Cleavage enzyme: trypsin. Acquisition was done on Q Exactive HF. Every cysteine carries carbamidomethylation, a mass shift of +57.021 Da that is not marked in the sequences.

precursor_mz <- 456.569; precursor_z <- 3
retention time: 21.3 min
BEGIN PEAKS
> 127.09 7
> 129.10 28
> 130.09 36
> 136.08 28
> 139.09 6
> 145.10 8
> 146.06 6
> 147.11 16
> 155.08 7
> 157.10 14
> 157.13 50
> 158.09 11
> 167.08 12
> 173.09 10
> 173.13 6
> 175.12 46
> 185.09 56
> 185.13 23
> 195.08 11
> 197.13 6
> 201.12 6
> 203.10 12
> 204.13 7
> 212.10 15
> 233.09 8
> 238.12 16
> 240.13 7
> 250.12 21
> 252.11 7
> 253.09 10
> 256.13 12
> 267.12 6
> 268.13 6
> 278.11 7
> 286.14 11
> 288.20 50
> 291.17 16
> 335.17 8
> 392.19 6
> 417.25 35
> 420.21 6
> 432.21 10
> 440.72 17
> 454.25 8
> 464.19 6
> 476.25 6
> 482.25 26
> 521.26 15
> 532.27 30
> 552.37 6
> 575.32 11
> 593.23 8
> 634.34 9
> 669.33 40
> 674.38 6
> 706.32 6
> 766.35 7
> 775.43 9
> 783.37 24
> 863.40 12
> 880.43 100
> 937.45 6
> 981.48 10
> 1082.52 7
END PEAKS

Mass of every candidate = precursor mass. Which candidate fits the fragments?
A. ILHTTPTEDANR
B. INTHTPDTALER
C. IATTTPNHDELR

C, which is IATTTPNHDELR.

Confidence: 99%
Fragment annotation: int(AT-CO) = 145.10; int(AT-H2O) = 155.08; a2+ = 157.13; y1-NH3+ = 158.09; int(AT) = 173.09; y1+ = 175.12; int(TT-H2O) = 185.09; b2+ = 185.13; int(TT) = 203.10; int(PN) = 212.10; int(HD) = 253.09; y2+ = 288.20; y5++ = 335.17; y6++ = 392.19; y3+ = 417.25; y7-NH3++ = 432.21; y7++ = 440.72; int(PNHD) = 464.19; y4+ = 532.27; int(PNHDE) = 593.23; y5+ = 669.33; int(PNHDEL) = 706.32; y6-NH3+ = 766.35; y6+ = 783.37; y7-NH3+ = 863.40; y7+ = 880.43; y8+ = 981.48; y9+ = 1082.52
Likely co-fragmented peptide: NYITESGK/2 at m/z 456.23, with y1+ = 147.11; y2+ = 204.13; b2+ = 278.11; y3+ = 291.17; y4+ = 420.21; y5+ = 521.26; y6+ = 634.34